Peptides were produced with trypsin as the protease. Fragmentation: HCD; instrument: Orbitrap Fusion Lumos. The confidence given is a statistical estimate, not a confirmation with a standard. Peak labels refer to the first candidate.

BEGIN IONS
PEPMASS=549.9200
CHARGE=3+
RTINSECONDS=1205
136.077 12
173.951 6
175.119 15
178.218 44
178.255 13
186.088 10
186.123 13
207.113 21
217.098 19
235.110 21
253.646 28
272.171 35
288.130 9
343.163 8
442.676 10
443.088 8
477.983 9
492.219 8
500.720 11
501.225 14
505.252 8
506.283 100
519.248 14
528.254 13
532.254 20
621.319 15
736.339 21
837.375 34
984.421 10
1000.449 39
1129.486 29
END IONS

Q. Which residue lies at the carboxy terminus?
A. The residue is arginine (R).

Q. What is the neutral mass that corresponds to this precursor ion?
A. Evaluating 3 × (m/z − 1.00728) gives 1646.738 Da.

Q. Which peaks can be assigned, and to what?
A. {"y4": 506.283, "y8": 1000.449, "y2": 272.171, "y7": 837.375, "y9": 1129.486, "y4^2": 253.646, "a2": 207.113, "y6": 736.339, "b2": 235.110, "b2-H2O": 217.098, "y5": 621.319, "y1": 175.119, "b5": 519.248, "imm Y": 136.077, "y8^2": 500.720, "internal AN": 186.088, "b3-H2O": 288.130, "internal NVE": 343.163, "y8-NH3^2": 492.219}

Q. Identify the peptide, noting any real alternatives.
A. FSANVEYTDDPHPR (firm, 99%)

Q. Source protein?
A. Ribulose bisphosphate carboxylase small subunit (rbcS, Q760R4), residues 31 to 44 (other genes whose proteins hold it: 1).